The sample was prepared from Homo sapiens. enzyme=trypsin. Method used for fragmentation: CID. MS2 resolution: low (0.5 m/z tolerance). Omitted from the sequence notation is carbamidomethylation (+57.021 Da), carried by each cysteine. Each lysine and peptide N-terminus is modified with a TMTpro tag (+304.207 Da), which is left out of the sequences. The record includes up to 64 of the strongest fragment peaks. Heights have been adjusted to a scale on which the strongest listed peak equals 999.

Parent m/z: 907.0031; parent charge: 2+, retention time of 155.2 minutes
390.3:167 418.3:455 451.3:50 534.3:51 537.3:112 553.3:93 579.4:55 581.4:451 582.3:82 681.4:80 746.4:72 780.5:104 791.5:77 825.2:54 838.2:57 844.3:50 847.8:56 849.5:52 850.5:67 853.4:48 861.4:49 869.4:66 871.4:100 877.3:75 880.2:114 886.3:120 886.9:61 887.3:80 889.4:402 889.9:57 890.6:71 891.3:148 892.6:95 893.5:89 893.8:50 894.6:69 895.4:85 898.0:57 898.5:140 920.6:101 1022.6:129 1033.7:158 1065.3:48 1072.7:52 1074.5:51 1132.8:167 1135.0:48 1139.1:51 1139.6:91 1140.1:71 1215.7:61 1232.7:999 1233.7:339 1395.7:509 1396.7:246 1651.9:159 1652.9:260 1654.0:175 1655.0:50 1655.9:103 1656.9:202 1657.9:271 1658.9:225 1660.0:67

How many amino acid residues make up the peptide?
Peptide length = 13 residues.

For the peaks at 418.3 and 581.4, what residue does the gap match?
The peaks are 163.1 apart, matching tyrosine (Y) with residue mass 163.1.

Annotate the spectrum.
390.3 -> a1+; 418.3 -> b1+; 534.3 -> y5+; 553.3 -> a2+; 581.4 -> b2+; 582.3 -> b2+ iso1; 681.4 -> y6+; 780.5 -> y7+; 791.5 -> b4+; 892.6 -> a5+; 893.5 -> y8+; 898.0 -> parent-H2O++; 920.6 -> b5+; 1022.6 -> y9+; 1033.7 -> b6+; 1132.8 -> b7+; 1215.7 -> y11-NH3+; 1232.7 -> y11+; 1233.7 -> y11+ iso1; 1395.7 -> y12+; 1396.7 -> y12+ iso1

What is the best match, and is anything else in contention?
1. LYPLEIVFGMNGR - 99%

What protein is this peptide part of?
Exosome complex component RRP40 (EXOSC3, Q9NQT5), residues 224 to 236.

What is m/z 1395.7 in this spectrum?
Ion: y12+. m/z: 1395.7. Corresponds to the last 12 residues (YPLEIVFGMNGR), charge 1+.